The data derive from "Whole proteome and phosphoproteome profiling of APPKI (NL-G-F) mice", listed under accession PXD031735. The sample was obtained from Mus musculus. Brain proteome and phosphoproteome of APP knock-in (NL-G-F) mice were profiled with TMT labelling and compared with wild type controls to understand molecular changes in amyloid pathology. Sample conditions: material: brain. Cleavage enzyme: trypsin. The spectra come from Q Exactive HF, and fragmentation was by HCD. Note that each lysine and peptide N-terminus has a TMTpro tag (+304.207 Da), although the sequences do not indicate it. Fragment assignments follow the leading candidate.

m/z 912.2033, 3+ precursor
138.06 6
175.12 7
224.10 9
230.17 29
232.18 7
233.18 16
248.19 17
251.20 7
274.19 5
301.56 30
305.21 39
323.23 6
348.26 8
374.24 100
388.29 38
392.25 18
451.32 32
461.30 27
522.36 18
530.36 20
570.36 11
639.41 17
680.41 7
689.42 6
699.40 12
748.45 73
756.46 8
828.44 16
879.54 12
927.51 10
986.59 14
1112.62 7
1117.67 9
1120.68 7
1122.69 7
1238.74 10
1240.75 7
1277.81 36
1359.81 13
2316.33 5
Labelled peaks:
y1 451.32
y2 522.36
y4 748.45
y6 1277.81
y6²⁺ 639.41
b3-H3PO4 570.36
b4-H3PO4 699.40
b5-H3PO4 828.44
b6-H3PO4 927.51
b7-H3PO4 1359.81
b7-H3PO4²⁺ 680.41
precursor-H3PO4³⁺ 879.54
internal-PKPE 756.46
internal-PVEEVK 986.59
intact tag 305.21
Candidates:
* S[Phospho]PVEEVKPKPEAK (confidence 0.99)
Modified residues: phosphorylation on S1
Elemental formula: C96[13C]28H209N20[15N]8O36P
Theoretical neutral mass: 2733.5824 Da
Precursor mass error: +2.1 ppm
Share of listed intensity explained: 44%
Bonds covered: 4 of 12
Observed mass: 2733.588 Da